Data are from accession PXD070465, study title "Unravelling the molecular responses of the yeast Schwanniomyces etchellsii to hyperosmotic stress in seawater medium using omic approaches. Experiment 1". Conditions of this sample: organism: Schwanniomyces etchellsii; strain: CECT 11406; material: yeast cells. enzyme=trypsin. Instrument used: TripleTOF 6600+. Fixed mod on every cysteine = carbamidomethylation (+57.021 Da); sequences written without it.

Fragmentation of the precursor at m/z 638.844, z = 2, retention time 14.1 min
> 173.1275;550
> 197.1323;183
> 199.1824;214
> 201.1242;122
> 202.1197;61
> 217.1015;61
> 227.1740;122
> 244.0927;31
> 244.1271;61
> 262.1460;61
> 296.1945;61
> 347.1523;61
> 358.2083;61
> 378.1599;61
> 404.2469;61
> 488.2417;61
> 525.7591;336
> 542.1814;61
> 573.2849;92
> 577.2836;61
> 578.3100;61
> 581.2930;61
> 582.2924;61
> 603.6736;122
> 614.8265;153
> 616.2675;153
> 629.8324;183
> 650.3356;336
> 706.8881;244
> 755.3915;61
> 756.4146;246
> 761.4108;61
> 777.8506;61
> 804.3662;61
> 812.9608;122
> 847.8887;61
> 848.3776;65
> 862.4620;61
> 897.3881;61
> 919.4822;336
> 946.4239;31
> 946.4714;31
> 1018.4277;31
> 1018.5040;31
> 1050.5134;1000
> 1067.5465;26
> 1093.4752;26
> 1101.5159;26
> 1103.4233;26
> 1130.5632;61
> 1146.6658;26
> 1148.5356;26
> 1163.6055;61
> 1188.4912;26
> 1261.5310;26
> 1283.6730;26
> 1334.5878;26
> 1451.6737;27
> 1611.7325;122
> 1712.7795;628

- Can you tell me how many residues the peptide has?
  11 residues.

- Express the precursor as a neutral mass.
  First m/z − 1.00728, then × 2: 1275.673 Da.

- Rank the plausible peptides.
  1) LLMGTDEIKEK | high, 99%

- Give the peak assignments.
  y3 (404.25), y6 (761.41), y7 (862.46), y8 (919.48), y9 (1050.51), y9^2+ (525.76), y10 (1163.61), y10^2+ (582.29), b2 (227.17), b10 (1130.56), a2 (199.18), precursor-H2O^2+ (629.83)

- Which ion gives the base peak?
  For m/z 1050.5134, the assignment is y9: the last 9 residues (MGTDEIKEK), charge 1+.

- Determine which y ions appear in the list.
  y3, y6, y7, y8, y9 and y10.